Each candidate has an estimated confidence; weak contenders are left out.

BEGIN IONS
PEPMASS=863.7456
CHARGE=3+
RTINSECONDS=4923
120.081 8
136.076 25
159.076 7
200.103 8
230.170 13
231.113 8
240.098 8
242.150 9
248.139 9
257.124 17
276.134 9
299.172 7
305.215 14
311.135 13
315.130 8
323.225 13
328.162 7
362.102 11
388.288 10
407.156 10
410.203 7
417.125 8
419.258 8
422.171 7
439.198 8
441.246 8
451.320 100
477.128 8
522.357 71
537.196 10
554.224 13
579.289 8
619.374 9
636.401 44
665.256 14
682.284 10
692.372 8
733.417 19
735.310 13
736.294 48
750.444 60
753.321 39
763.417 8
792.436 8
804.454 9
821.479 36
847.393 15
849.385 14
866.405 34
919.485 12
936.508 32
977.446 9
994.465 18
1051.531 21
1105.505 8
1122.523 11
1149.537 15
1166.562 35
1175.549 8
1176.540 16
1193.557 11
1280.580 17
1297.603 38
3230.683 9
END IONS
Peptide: QFYDQALQQAVMDDDANNAK[TMTpro], 0.99
Modified residues: a TMTpro tag on K20
Elemental formula: C104[13C]7H170N28[15N]2O39S
Precursor mass error: +0.5 ppm
Explained intensity: 87%
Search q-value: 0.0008
Neutral mass: 2588.215 Da
Residues whose order the peaks leave open: Q1-F2
Fragment ions:
120.081,imm(F)
136.076,imm(Y)
200.103,int. QA
242.150,int. LQ
248.139,a2
257.124,int. QQ
276.134,b2
299.172,int. QAV
305.215,cleaved tag
315.130,int. DQA
328.162,int. QQA
362.102,int. MDD
407.156,int. YDQ
417.125,int. DDDA
422.171,b3-NH3
439.198,b3
441.246,int. QALQ
451.320,y1
477.128,int. MDDD
522.357,y2
537.196,b4-NH3
554.224,b4
619.374,y3-NH3
636.401,y3
665.256,b5-NH3
682.284,b5
733.417,y4-NH3
735.310,b6-H2O
736.294,b6-NH3
750.444,y4
753.321,b6
804.454,y5-NH3
821.479,y5
849.385,b7-NH3
866.405,b7
919.485,y6-NH3
936.508,y6
977.446,b8-NH3
994.465,b8
1051.531,y7
1105.505,b9-NH3
1122.523,b9
1149.537,y8-NH3
1166.562,y8
1175.549,b10-H2O
1176.540,b10-NH3
1193.557,b10
1280.580,y9-NH3
1297.603,y9

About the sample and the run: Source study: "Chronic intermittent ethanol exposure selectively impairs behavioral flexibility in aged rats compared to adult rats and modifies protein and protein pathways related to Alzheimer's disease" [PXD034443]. Sample from Rattus norvegicus. Sample conditions: material: hippocampus; time: young adult (8 weeks old at start); tmt mix: ethanol gavage and water gavage rats; fraction: 9. Proteolysis: trypsin. What were the spectra measured on? Q Exactive HF.